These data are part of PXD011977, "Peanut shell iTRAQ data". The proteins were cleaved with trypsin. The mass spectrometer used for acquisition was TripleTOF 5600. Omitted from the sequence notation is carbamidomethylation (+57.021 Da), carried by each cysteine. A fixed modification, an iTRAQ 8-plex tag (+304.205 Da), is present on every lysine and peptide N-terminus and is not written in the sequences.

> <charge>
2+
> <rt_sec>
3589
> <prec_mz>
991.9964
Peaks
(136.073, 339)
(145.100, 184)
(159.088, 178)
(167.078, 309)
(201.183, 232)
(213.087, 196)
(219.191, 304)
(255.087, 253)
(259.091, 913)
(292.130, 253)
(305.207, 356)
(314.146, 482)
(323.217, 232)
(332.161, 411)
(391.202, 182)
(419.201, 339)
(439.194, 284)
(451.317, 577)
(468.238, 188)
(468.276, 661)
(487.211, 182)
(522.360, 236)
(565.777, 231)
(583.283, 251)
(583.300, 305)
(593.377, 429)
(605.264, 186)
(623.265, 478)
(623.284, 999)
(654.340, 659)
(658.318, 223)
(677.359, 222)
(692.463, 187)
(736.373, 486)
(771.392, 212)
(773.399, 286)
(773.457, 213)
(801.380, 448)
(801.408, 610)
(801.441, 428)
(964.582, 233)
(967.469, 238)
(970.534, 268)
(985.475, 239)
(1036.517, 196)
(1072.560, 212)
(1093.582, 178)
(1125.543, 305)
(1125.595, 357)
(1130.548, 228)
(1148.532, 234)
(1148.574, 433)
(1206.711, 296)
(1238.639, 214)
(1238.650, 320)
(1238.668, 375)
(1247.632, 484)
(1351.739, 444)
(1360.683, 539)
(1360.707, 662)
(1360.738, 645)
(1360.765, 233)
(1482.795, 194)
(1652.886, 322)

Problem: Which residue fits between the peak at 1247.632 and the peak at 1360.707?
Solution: Between the peaks lies a gap of 113.075, matching leucine or isoleucine (L/I), for which the residue mass is 113.084.

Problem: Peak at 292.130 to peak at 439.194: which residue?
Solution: Observed 147.064, residue mass 147.068, matched to phenylalanine (F).

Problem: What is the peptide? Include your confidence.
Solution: YDAFPSYVLPSFSW [firm]

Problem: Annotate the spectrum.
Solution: 623.284 is y5, 1360.707 is b9, 468.276 is b1, 654.340 is b3, 801.408 is b4, 736.373 is y6, 1247.632 is b8, 1148.574 is b7, 332.161 is int(FPS), 136.073 is immonium Y, 583.300 is b2, 439.194 is y3, 292.130 is y2, 985.475 is b6, 967.469 is b6-H2O, 1130.548 is b7-H2O, 605.264 is y5-H2O

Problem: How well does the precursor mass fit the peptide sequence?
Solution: Calculated m/z: 991.9957; error: +0.7 ppm.

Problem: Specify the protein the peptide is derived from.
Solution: Uncharacterized protein (Ahy_A03g011433, A0A445DQQ5), residues 299 to 312.